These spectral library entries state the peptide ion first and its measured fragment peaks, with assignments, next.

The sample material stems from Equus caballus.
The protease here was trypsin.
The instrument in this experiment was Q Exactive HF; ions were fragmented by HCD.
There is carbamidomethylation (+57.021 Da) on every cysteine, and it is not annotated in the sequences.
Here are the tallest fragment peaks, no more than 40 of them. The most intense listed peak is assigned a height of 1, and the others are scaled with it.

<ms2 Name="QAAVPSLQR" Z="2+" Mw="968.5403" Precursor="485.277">
<mass_to_charge>110.071 120.081 129.102 130.086 136.076 143.118 147.113 154.097 155.081 172.108 175.119 181.109 182.092 200.103 203.121 209.104 228.156 228.188 253.129 254.110 271.140 300.676 310.159 311.162 324.203 325.186 345.227 352.198 353.192 476.273 503.295 583.324 600.345 699.415 761.340 762.352 770.451 832.378 833.392 841.483</mass_to_charge>
<ab>0.11 0.04 0.04 0.03 0.03 0.04 0.03 0.08 0.05 0.08 0.08 0.04 0.10 0.11 0.04 0.07 0.07 0.04 0.11 0.05 0.14 0.15 0.03 0.05 0.06 0.09 0.04 0.09 0.03 0.27 0.04 0.05 1.00 0.11 0.09 0.03 0.27 0.07 0.03 0.05</ab>
<annotation>"" "" "" "" "" "" "" "" "" "a2" "y1" "" "b2-H2O" "b2" "" "" "" "" "b3-H2O" "b3-NH3" "b3" "y5²⁺" "" "" "" "" "" "b4-H2O" "" "precursor-H2O²⁺" "y4" "y5-NH3" "y5" "y6" "" "" "y7" "" "" "y8"</annotation>
</ms2>
Confidence in the match: very high

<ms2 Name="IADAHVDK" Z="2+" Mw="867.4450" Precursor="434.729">
<mass_to_charge>110.071 129.102 130.086 140.071 147.112 157.133 175.118 185.128 213.088 228.168 231.098 237.136 262.140 270.155 300.156 311.693 312.196 319.691 324.130 361.208 367.169 378.187 395.164 423.201 425.235 425.730 426.222 466.240 480.257 494.236 498.267 538.225 539.305 569.303 609.262 638.374 642.307 684.331 737.365 755.369</mass_to_charge>
<ab>0.07 0.14 0.07 0.05 0.12 0.40 0.16 0.21 0.13 0.13 0.06 0.06 0.08 0.06 0.06 0.07 0.17 0.09 0.21 0.13 0.07 0.14 0.17 0.17 0.07 0.21 0.41 0.07 0.05 0.20 0.17 0.07 0.37 0.28 0.13 0.22 0.08 0.58 0.07 1.00</ab>
<annotation>"immonium H" "y1-H2O" "y1-NH3" "" "y1" "a2" "" "b2" "" "" "" "internal HV" "y2" "" "b3" "" "" "" "internal DAH" "y3" "" "y7²⁺" "" "internal DAHV" "" "" "" "" "y4-H2O" "" "y4" "" "" "y5" "" "" "" "y6" "" "y7"</annotation>
</ms2>
Confidence in the match: very high